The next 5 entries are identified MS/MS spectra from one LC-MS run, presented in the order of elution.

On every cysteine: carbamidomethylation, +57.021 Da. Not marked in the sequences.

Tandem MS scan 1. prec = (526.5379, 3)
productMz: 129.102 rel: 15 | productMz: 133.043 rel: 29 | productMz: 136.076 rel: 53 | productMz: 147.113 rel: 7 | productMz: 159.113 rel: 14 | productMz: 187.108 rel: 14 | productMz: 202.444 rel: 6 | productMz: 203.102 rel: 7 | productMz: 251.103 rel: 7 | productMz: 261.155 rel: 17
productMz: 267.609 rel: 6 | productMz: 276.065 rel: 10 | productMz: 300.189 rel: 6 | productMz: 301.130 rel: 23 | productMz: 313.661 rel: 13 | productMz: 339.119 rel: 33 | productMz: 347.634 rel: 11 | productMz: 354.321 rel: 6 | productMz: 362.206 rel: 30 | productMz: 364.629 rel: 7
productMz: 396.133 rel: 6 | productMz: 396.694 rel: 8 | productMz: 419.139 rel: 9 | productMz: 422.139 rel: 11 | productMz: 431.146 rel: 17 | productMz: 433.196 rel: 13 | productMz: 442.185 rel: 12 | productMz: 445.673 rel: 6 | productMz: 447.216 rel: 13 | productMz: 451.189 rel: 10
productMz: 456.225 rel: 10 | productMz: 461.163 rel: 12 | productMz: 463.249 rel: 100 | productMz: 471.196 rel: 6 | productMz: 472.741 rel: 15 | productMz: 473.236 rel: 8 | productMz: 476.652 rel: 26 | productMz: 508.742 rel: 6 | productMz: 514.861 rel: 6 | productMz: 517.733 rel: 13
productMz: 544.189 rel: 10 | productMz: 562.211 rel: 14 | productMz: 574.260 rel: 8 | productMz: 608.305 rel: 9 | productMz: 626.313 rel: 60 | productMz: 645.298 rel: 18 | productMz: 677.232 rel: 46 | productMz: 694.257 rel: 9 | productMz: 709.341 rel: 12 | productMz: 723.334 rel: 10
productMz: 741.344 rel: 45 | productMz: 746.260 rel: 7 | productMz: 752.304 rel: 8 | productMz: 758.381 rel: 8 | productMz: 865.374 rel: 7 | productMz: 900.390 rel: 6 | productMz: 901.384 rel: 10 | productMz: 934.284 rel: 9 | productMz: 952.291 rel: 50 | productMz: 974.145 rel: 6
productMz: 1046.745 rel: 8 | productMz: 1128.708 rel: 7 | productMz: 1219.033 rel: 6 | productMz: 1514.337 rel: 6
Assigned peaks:
* 147.113 = y1 +K
* 261.155 = y2 +N
* 362.206 = y3 +T
* 463.249 = y4 +T
* 626.313 = y5 +Y
* 313.661 = y5 2+
* 741.344 = y6 +D
* 901.384 = y7 +C
* 451.189 = y7 2+
* 301.130 = b2 +YH
* 461.163 = b3 +C
* 562.211 = b4 +T
* 677.232 = b5 +D
* 339.119 = b5 2+
* 419.139 = b6 2+ +C
* 952.291 = b7 +D
* 476.652 = b7 2+
* 129.102 = y1-H2O
* 608.305 = y5-H2O
* 723.334 = y6-H2O
* 442.185 = y7-H2O 2+
* 544.189 = b4-H2O
* 934.284 = b7-H2O
* 203.102 = internal-TT
* 276.065 = internal-DC
* 133.043 = immonium C(cam)
* 136.076 = immonium Y
Top candidate: YHCTDCDYTTNK
Estimated probability: 0.99

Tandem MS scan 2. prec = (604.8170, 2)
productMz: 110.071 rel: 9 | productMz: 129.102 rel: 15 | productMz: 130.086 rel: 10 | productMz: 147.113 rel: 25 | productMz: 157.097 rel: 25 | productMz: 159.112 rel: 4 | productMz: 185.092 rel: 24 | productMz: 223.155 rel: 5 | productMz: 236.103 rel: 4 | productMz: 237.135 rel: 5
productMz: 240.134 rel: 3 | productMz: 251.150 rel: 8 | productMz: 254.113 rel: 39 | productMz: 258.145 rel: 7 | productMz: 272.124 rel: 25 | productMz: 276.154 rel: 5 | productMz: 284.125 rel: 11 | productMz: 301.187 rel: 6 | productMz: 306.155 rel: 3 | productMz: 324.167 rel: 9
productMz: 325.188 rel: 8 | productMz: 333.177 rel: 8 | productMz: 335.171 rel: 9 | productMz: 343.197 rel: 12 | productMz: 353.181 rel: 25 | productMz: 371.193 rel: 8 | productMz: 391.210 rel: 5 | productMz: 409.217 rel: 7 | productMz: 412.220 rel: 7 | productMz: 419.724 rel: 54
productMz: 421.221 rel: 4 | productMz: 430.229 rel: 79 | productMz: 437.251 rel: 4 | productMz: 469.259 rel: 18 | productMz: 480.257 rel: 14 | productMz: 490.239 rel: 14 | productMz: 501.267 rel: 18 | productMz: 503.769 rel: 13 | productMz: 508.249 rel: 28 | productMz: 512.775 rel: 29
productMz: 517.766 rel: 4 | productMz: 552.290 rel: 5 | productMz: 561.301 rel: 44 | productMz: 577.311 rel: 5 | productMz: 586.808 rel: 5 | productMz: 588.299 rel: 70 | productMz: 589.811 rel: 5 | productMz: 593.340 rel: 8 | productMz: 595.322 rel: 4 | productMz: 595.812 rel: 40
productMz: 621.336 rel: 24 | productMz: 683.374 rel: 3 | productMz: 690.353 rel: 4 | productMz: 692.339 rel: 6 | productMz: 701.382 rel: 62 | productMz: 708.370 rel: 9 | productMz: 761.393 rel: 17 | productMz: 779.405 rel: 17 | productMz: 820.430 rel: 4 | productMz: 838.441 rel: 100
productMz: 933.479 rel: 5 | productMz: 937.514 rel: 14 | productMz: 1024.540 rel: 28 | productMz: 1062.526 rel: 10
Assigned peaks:
* 147.113 = y1 +K
* 276.154 = y2 +E
* 333.177 = y3 +G
* 430.229 = y4 +P
* 501.267 = y5 +A
* 588.299 = y6 +S
* 701.382 = y7 +I
* 838.441 = y8 +H
* 419.724 = y8 2+
* 937.514 = y9 +V
* 469.259 = y9 2+
* 1024.540 = y10 +S
* 512.775 = y10 2+
* 561.301 = y11 2+ +P
* 185.092 = b2 +SP
* 272.124 = b3 +S
* 371.193 = b4 +V
* 508.249 = b5 +H
* 621.336 = b6 +I
* 708.370 = b7 +S
* 779.405 = b8 +A
* 933.479 = b10 +PG
* 1062.526 = b11 +E
* 129.102 = y1-H2O
* 130.086 = y1-NH3
* 258.145 = y2-H2O
* 412.220 = y4-H2O
* 683.374 = y7-H2O
* 820.430 = y8-H2O
* 503.769 = y10-H2O 2+
* 552.290 = y11-H2O 2+
* 254.113 = b3-H2O
* 353.181 = b4-H2O
* 490.239 = b5-H2O
* 690.353 = b7-H2O
* 761.393 = b8-H2O
* 157.097 = a2
* 343.197 = a4
* 480.257 = a5
* 593.340 = a6
* 595.812 = p-H2O 2+
* 223.155 = internal-HI-CO
* 237.135 = internal-VH
* 251.150 = internal-HI
* 284.125 = internal-PGE
* 306.155 = internal-SVH-H2O
* 324.167 = internal-SVH
* 409.217 = internal-HISA
* 421.221 = internal-PSVH
* 437.251 = internal-SVHI
* 110.071 = immonium H
Top candidate: SPSVHISAPGEK
Estimated probability: 0.99

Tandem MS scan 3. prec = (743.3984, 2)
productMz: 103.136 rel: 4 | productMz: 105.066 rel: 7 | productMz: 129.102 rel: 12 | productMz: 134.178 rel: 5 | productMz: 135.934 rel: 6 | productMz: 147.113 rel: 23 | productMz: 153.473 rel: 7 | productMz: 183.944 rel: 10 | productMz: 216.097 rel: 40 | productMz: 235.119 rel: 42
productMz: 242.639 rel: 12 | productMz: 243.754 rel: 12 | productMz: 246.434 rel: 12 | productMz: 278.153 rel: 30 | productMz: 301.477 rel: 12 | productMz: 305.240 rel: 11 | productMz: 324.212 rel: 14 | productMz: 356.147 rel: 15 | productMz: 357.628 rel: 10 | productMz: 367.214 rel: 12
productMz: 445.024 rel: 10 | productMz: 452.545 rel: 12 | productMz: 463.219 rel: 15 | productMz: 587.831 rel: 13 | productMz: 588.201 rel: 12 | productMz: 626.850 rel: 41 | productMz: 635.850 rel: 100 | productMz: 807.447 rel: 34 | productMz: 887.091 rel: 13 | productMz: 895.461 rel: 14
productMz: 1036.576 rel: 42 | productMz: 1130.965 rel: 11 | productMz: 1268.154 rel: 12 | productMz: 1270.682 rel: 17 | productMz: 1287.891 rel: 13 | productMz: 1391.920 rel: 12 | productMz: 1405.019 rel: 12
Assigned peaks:
* 147.113 = y1 +K
* 278.153 = y2 +M
* 807.447 = y7
* 1036.576 = y9 +TK
* 1270.682 = y11 +PH
* 635.850 = y11 2+
* 216.097 = b2 +SQ
* 129.102 = y1-H2O
* 626.850 = y11-H2O 2+
* 235.119 = internal-PH
Top candidate: SQPHTKPSVFVMK
Estimated probability: 0.90

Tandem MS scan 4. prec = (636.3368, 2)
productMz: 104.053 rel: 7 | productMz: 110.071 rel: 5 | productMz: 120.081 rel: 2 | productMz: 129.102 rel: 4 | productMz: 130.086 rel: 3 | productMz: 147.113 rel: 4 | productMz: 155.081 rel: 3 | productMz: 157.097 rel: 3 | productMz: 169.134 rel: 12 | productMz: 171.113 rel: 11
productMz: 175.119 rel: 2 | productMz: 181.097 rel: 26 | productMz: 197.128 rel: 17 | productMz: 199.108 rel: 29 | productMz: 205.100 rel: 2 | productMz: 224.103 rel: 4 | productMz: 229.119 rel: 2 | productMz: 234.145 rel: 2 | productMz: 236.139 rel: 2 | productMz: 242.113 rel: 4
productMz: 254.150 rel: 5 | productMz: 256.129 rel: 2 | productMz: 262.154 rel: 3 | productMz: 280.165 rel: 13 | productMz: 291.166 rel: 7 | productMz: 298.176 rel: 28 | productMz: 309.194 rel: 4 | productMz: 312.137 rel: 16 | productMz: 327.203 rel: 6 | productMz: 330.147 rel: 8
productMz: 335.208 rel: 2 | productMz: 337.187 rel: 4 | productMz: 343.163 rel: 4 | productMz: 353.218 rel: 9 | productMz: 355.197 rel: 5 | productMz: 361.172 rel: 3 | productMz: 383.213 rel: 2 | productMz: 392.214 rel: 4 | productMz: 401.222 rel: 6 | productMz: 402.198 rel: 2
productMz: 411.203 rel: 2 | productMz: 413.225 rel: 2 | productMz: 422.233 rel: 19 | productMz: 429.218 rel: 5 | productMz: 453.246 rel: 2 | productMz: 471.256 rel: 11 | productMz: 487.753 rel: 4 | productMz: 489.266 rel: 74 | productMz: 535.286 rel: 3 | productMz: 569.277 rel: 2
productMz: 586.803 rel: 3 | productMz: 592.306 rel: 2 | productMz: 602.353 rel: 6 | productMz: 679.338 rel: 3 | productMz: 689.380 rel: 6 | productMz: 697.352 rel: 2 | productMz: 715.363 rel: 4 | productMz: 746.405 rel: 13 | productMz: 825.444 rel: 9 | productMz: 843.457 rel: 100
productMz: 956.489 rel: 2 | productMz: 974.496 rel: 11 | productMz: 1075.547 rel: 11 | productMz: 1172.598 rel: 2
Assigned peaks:
* 147.113 = y1 +K
* 234.145 = y2 +S
* 291.166 = y3 +G
* 392.214 = y4 +T
* 489.266 = y5 +P
* 602.353 = y6 +L
* 689.380 = y7 +S
* 746.405 = y8 +G
* 843.457 = y9 +P
* 422.233 = y9 2+
* 974.496 = y10 +M
* 487.753 = y10 2+
* 1075.547 = y11 +T
* 1172.598 = y12 +P
* 586.803 = y12 2+
* 197.128 = b2 +VP
* 298.176 = b3 +T
* 429.218 = b4 +M
* 129.102 = y1-H2O
* 130.086 = y1-NH3
* 471.256 = y5-H2O
* 825.444 = y9-H2O
* 413.225 = y9-H2O 2+
* 956.489 = y10-H2O
* 280.165 = b3-H2O
* 411.203 = b4-H2O
* 169.134 = a2
* 401.222 = a4
* 155.081 = internal-PG
* 171.113 = internal-PT-CO
* 181.097 = internal-PT-H2O
* 199.108 = internal-PT
* 224.103 = internal-PGS-H2O
* 242.113 = internal-PGS
* 256.129 = internal-PTG
* 312.137 = internal-PTM-H2O
* 330.147 = internal-PTM
* 343.163 = internal-PTGS
* 355.197 = internal-PGSL
* 104.053 = immonium M
Top candidate: VPTMPGSLPTGSK
Estimated probability: 0.99

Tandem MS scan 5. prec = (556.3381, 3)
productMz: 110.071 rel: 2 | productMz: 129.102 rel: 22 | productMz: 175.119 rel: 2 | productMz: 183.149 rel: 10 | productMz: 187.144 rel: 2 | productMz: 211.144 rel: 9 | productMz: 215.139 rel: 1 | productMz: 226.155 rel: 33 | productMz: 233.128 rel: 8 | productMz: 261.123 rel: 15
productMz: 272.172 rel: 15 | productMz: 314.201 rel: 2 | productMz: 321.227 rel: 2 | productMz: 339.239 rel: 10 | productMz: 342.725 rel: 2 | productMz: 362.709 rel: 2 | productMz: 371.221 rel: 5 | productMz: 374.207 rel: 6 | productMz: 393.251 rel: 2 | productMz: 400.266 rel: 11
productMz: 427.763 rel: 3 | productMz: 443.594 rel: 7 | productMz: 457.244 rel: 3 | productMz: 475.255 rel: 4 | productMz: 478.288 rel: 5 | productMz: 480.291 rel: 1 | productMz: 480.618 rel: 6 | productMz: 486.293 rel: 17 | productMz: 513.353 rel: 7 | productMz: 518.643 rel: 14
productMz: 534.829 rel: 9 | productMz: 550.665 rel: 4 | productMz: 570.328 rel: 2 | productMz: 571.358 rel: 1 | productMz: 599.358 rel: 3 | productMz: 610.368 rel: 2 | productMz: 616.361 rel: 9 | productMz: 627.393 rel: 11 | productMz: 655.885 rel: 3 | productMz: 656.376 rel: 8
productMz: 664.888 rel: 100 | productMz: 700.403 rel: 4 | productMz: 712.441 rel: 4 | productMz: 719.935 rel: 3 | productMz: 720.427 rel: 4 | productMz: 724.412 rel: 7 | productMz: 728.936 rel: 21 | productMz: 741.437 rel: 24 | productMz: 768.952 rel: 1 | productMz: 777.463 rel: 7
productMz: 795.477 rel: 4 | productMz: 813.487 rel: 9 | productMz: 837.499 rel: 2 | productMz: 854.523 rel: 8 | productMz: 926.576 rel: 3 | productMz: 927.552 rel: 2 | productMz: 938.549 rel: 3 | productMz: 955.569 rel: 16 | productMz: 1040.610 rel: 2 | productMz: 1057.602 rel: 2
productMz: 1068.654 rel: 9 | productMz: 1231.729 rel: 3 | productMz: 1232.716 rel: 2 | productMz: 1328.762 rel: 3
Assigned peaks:
* 175.119 = y1 +R
* 272.172 = y2 +P
* 400.266 = y3 +K
* 513.353 = y4 +L
* 627.393 = y5 +N
* 314.201 = y5 2+
* 741.437 = y6 +N
* 371.221 = y6 2+
* 854.523 = y7 +I
* 427.763 = y7 2+
* 955.569 = y8 +T
* 478.288 = y8 2+
* 1068.654 = y9 +I
* 534.829 = y9 2+
* 616.361 = y10 2+ +Y
* 1328.762 = y11 +P
* 664.888 = y11 2+
* 443.594 = y11 3+
* 728.936 = y12 2+ +K
* 486.293 = y12 3+
* 777.463 = y13 2+ +P
* 518.643 = y13 3+
* 211.144 = b2 +LP
* 339.239 = b3 +K
* 599.358 = b5 +PY
* 712.441 = b6 +I
* 813.487 = b7 +T
* 926.576 = b8 +I
* 1040.610 = b9 +N
* 610.368 = y5-NH3
* 724.412 = y6-NH3
* 362.709 = y6-NH3 2+
* 837.499 = y7-NH3
* 938.549 = y8-NH3
* 655.885 = y11-H2O 2+
* 656.376 = y11-NH3 2+
* 719.935 = y12-H2O 2+
* 720.427 = y12-NH3 2+
* 768.952 = y13-NH3 2+
* 321.227 = b3-H2O
* 795.477 = b7-H2O
* 183.149 = a2
* 571.358 = a5
* 550.665 = p-NH3 3+
* 187.144 = internal-IT-CO
* 215.139 = internal-IT
* 226.155 = internal-PK
* 233.128 = internal-PY-CO
* 261.123 = internal-PY
* 374.207 = internal-PYI
* 475.255 = internal-PYIT
* 700.403 = internal-PKPYIT
Top candidate: LPKPYITINNLKPR
Estimated probability: 0.99

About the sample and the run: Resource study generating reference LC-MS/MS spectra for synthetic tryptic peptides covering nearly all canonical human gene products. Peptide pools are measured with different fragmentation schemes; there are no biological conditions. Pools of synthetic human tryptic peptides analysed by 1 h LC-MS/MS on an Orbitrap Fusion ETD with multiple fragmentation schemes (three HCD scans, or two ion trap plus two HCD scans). Experimental condition: run type: standard. Precursor fragmentation: HCD. No biological sample was used; the peptides were synthesised.